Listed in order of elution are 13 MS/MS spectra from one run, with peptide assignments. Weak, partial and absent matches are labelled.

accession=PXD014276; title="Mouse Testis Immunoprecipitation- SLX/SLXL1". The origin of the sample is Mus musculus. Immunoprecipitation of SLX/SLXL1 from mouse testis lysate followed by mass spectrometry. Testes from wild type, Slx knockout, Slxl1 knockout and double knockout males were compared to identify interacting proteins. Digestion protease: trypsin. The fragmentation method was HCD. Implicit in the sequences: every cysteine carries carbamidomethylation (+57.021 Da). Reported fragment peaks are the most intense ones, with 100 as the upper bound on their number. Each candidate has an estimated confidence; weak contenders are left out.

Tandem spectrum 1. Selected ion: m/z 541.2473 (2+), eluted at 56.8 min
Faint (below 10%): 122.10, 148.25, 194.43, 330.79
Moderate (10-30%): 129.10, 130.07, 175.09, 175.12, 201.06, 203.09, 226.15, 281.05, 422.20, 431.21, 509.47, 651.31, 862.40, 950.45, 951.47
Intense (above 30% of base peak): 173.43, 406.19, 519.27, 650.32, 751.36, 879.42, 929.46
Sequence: MAQTMLACR, highly likely, 90%
Assigned peaks:
- 175.09: a2
- 175.12: y1
- 203.09: b2
- 406.19: y3
- 431.21: y7-18^2
- 519.27: y4
- 650.32: y5
- 751.36: y6
- 862.40: y7-17
- 879.42: y7
- 950.45: y8

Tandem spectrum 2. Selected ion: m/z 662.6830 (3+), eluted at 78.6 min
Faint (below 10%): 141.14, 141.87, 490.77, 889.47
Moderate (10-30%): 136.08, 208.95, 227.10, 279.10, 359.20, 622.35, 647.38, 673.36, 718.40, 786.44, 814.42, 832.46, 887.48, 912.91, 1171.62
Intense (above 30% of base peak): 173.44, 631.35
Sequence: GDKTNQGIPELNASSVGVAK at M+1, about even, 60%
Assigned peaks:
- 647.38: y7
- 718.40: y8
- 814.42: b8
- 832.46: y9
- 1171.62: y12

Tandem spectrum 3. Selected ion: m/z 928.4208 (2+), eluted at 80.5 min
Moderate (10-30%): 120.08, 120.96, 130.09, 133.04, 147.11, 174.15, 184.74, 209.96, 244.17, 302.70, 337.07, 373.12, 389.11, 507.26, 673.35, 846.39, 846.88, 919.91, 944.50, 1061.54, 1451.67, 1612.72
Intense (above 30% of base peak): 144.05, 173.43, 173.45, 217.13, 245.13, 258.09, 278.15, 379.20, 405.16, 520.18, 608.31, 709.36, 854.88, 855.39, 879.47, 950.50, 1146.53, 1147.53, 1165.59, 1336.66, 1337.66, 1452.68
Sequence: FPCN(deam)GNSQAGLTTQTMK, highly likely, 95%
Assigned peaks:
- 120.08: Imm-F
- 130.09: y1-17
- 133.04: Imm-C(cam)
- 147.11: y1
- 217.13: a2
- 245.13: b2
- 258.09: internal PC
- 278.15: y2
- 373.12: internal PCN(deam)
- 379.20: y3
- 405.16: b3
- 507.26: y4
- 520.18: b4
- 608.31: y5
- 709.36: y6
- 854.88: y16^2
- 855.39: y16^2 13C
- 879.47: y8
- 919.91: precursor-17^2
- 950.50: y9
- 1061.54: y10-17
- 1165.59: y11
- 1336.66: y13
- 1337.66: y13 13C
- 1451.67: y14
- 1452.68: y14 13C

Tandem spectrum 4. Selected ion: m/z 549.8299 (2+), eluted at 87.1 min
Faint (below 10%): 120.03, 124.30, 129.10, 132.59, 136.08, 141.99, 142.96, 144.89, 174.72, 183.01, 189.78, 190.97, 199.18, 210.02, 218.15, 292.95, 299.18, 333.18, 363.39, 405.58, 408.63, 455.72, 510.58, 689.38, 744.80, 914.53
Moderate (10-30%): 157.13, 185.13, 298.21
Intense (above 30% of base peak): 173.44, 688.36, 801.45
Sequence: ALILGQAVN(deam)AK, highly likely, 95%
Assigned peaks:
- 129.10: y1-18
- 157.13: a2
- 185.13: b2
- 218.15: y2
- 298.21: b3
- 333.18: y3
- 688.36: y7
- 801.45: y8
- 914.53: y9

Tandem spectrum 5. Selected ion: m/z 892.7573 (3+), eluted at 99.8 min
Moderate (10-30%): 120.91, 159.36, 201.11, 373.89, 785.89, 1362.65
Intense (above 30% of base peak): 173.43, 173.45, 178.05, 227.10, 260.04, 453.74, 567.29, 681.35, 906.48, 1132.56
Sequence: SIDNISAATTDPEPMPEPQGPGPEPK at M+1, about even, 60%
Assigned peaks:
- 453.74: y9^2
- 681.35: y7
- 906.48: y9
- 1132.56: y11

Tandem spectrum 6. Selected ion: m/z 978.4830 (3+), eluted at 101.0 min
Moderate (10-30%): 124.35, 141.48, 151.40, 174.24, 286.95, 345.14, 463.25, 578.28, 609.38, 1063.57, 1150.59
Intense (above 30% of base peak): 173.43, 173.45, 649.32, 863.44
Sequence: SEQAGSSLPHQVAQQSFSSLTLADTQSK at M+1, highly likely, 90%
Assigned peaks:
- 345.14: b3
- 463.25: y4
- 578.28: y5
- 649.32: y6
- 863.44: y8
- 1063.57: y10
- 1150.59: y11

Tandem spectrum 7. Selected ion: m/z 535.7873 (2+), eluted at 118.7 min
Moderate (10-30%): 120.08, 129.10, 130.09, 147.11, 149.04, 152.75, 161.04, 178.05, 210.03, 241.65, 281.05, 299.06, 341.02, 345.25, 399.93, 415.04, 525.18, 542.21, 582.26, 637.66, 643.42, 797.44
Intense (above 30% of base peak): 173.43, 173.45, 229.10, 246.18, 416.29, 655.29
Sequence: CIGN(-nh3)NLAVVK, about even, 55%; CIGNN(-nh3)LAVVK, less likely, 20%
Assigned peaks for the leading candidate:
- 129.10: y1-18
- 130.09: y1-17
- 147.11: y1
- 246.18: y2
- 345.25: y3
- 416.29: y4
- 525.18: b5-17
- 542.21: b5
- 643.42: y6
- 655.29: b6
- 797.44: y8

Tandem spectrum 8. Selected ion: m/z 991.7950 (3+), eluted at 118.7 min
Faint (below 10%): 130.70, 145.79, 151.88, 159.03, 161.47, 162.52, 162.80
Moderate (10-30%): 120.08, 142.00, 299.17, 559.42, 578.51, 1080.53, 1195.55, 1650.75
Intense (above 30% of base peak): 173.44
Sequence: GIQLYDTPYEPEGQSVDSDSESTVSLR at M+1, about even, 60%
Assigned peaks:
- 299.17: b3
- 1080.53: y10
- 1195.55: y11

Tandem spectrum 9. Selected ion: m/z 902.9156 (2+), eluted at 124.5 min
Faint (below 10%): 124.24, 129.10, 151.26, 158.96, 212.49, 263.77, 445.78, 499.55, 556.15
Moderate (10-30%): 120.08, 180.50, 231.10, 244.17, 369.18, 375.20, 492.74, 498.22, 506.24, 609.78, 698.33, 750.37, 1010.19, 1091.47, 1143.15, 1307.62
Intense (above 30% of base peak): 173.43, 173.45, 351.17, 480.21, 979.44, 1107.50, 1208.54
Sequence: IN(-nh3)GTEVTQNDMIMAER, more likely than not, 70%
Assigned peaks:
- 231.10: internal TE
- 351.17: b4-18
- 369.18: b4
- 375.20: y3
- 480.21: b5-18
- 498.22: b5
- 506.24: y4
- 750.37: y6
- 979.44: y8
- 1107.50: y9
- 1208.54: y10
- 1307.62: y11

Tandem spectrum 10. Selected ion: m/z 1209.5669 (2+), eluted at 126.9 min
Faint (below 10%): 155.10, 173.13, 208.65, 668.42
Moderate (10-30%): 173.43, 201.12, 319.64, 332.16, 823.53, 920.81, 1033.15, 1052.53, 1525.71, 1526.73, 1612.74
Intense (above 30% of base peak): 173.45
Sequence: TVMITCVSPSSSDFDESLNSLK at M+1, about even, 60%
Assigned peaks:
- 173.13: a2
- 201.12: b2
- 332.16: b3
- 1052.53: y9
- 1525.71: y14
- 1612.74: y15

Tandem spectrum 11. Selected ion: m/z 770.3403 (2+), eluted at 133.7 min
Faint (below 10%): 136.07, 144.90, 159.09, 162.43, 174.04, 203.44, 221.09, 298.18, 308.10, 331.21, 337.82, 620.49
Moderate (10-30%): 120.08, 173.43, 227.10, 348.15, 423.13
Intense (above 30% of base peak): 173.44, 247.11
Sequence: FCDLPLSETETPM, more likely than not, 80%
Assigned peaks:
- 120.08: Imm-F
- 247.11: y2
- 308.10: b2
- 348.15: y3
- 423.13: b3

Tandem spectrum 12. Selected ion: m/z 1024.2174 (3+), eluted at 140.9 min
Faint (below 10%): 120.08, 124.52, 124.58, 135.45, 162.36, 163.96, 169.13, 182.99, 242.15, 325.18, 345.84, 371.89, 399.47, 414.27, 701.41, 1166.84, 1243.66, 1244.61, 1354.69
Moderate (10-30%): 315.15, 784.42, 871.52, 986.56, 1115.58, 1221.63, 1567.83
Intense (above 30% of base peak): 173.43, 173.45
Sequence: AVIQSELLSFSSQLPVQQEN(deam)GLSSLGPLK, highly likely, 90%
Assigned peaks:
- 120.08: Imm-F
- 325.18: internal PVQ
- 414.27: y4
- 701.41: y7
- 784.42: y15^2
- 871.52: y9
- 986.56: y10
- 1115.58: y11
- 1243.66: y12
- 1354.69: y13-17
- 1567.83: y15

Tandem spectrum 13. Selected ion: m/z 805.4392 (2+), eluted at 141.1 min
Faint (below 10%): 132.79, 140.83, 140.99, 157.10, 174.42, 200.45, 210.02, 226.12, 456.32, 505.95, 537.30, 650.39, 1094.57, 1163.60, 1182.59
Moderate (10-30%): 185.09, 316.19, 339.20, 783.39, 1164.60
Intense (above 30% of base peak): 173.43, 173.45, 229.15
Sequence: LPTPQLSLEDSISPL, highly likely, 90%
Assigned peaks:
- 157.10: internal SP-28
- 185.09: internal SP
- 226.12: internal PQ
- 229.15: y2
- 316.19: y3
- 339.20: internal PQL
- 537.30: b5
- 650.39: b6
- 1094.57: b10
- 1163.60: b11-18
- 1164.60: b11-18 13C